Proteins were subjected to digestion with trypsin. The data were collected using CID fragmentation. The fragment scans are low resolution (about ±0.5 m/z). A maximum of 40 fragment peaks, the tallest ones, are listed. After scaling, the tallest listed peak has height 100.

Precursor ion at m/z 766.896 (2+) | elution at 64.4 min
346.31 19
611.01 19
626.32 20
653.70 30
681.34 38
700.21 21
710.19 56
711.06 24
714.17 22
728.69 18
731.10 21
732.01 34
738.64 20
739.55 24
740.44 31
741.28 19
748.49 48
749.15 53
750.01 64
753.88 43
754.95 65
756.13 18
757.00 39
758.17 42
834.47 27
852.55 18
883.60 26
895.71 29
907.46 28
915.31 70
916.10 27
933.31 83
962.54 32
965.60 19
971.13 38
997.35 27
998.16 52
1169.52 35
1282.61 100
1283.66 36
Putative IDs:
#1 HIIFDILYNNDR	90%
Theoretical neutral mass: 1531.7783 Da
Matched intensity: 29%
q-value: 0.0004
Neutral mass: 1531.777 Da
Residues the ladder does not order: H1-I2, F4-D5, Y8-R12
Peak assignments: 1282.61 [y10] | 758.17 [prec-H2O++] | 681.34 [y5] | 1283.66 [y10 isotope] | 1169.52 [y9] | 907.46 [y7] | 997.35 [b8-H2O] | 834.47 [b7-H2O] | 739.55 [b6] | 626.32 [b5] | 346.31 [b3-H2O] | 852.55 [b7]